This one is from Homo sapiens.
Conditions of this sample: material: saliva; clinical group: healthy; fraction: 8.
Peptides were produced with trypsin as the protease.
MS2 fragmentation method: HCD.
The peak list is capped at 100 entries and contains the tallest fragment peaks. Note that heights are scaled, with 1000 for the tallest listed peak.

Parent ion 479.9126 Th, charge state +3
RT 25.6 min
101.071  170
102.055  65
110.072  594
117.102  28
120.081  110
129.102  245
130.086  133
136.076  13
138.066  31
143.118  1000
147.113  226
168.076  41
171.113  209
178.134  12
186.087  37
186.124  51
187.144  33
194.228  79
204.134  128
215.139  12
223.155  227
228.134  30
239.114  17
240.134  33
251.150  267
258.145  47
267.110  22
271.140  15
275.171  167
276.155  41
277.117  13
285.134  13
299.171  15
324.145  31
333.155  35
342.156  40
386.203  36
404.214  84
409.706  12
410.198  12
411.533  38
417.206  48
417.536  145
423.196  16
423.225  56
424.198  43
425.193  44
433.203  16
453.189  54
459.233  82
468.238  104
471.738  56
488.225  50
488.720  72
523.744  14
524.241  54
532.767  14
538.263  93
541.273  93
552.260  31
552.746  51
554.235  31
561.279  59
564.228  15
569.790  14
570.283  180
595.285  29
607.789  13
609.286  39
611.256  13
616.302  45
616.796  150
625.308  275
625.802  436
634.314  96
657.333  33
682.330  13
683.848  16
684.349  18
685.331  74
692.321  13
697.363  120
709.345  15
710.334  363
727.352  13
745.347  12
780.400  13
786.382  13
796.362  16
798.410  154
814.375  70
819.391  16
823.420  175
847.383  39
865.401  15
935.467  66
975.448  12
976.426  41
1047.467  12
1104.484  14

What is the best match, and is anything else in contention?
AVQGFHTGVHQ(+0.98)AGK
Posterior probability: 0.99

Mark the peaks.
147.113 (y1+), 204.134 (y2+), 275.171 (y3+), 404.214 (y4+), 541.273 (y5+), 271.140 (y5++), 697.363 (y7+), 798.410 (y8+), 935.467 (y9+), 468.238 (y9++), 570.283 (y11++), 634.314 (y12++), 683.848 (y13++), 171.113 (b2+), 299.171 (b3+), 129.102 (y1-H2O+), 130.086 (y1-NH3+), 186.124 (y2-H2O+), 258.145 (y3-NH3+), 386.203 (y4-H2O+), 524.241 (y5-NH3+), 780.400 (y8-H2O+), 459.233 (y9-H2O++), 532.767 (y10-H2O++), 561.279 (y11-H2O++), 625.308 (y12-H2O++), 625.802 (y12-NH3++), 609.286 (b12-NH3++), 143.118 (a2+), 186.087 (int QG), 228.134 (int VQ), 239.114 (int HT), 267.110 (int HQ(+0.98)), 285.134 (int FH), 333.155 (int QGF), 342.156 (int GFH), 423.196 (int GVHQ(+0.98)), 101.071 (immonium Q), 110.072 (immonium H), 120.081 (immonium F), 684.349 (y13++ isotope)
Probably co-isolated: HLTGEFEK (2+, m/z 480.74): 251.150 (b2+), 276.155 (y2+), 423.225 (y3+), 538.263 (b5+), 685.331 (b6+), 710.334 (y6+), 814.375 (b7+), 823.420 (y7+)